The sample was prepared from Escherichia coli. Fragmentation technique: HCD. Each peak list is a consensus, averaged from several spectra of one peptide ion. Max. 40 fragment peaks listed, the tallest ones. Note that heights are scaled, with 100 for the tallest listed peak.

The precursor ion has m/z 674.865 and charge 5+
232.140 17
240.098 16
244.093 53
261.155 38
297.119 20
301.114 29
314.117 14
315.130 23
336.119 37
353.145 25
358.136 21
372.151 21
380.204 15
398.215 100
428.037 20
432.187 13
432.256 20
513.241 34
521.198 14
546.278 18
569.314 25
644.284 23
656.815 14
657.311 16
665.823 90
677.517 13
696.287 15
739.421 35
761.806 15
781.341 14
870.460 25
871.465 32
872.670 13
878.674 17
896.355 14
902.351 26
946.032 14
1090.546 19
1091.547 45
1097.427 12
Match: YGDQAMAGMDHSQMMGHMGHGNMNHMN(+0.98)HGGK
Reliability: probable
Modifications: deamidation on N27; Formula: C133H200N46O44S7; Calculated mass: 3369.2872 Da; Intensity explained: 44%; Protein's organism: Escherichia coli
Ion assignments:
y3	261.16
GDQ internal	301.11
DQA internal	315.13
b3	336.12
GDQA internal	372.15
y4-18	380.20
y4	398.22
y5	513.24
HMN(+0.98)H internal	521.20
y6	644.28
y13^2+	696.29
y14^2+	761.81
y7	781.34
y24^3+	878.67
y25^3+	902.35
y26^3+	946.03
y20^2+	1097.43